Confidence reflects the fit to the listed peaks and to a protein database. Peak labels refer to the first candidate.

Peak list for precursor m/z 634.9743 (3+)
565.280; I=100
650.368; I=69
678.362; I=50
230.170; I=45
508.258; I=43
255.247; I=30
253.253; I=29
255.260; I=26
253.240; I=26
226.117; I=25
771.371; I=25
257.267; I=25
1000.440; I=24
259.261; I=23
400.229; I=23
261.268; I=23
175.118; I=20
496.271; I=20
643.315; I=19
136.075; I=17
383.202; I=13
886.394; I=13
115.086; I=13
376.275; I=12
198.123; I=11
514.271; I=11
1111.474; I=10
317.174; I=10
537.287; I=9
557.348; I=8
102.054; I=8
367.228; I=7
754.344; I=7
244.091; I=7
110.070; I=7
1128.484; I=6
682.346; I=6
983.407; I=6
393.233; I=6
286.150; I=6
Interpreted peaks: 175.118 = y(1)+; 400.229 = y(3)+; 514.271 = y(4)+; 643.315 = y(5)+; 771.371 = y(6)+; 886.394 = y(7)+; 1000.440 = y(8)+; 393.233 = b(1)+; 508.258 = b(2)+; 565.280 = b(3)+; 678.362 = b(4)+; 286.150 = y(2)-NH3+; 383.202 = y(3)-NH3+; 754.344 = y(6)-NH3+; 983.407 = y(8)-NH3+; 1111.474 = y(9)-NH3+; 537.287 = a(3)+; 650.368 = a(4)+; 198.123 = PQ-CO internal; 226.117 = PQ internal; 244.091 = DQ internal; 102.054 = E immonium; 136.075 = Y immonium; 230.170 = cleaved tag
Top candidate: (+229.16)-YDGIPQNDQENPQR [99%]
Mods: a TMT 6/10/11-plex tag on the N-terminus
Chemical formula: C77[13C]4H124N23[15N]O29
Theoretical neutral mass: 1901.9071 Da
Matched intensity: 68%
Bonds covered: 11 of 13
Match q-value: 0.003
Protein: Vitellogenin (MGAL_10B083961, A0A8B6F3S5)
Organism: Mytilus galloprovincialis
Peptide ends: one end was not made by the enzyme
Stretches of unproven order: P5-Q6, P12-Q13

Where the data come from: Species sampled: Mytilus galloprovincialis. Experimental condition: material: oocytes; multiplexed conditions: seawater control, DMSO 1.5 M, ethylene glycol 1.5 M, each cryoprotectant with flash freezing or monitored slow freezing; fraction: 1. The protein sample was treated with trypsin for digestion. MS/MS acquired on LTQ Orbitrap Elite.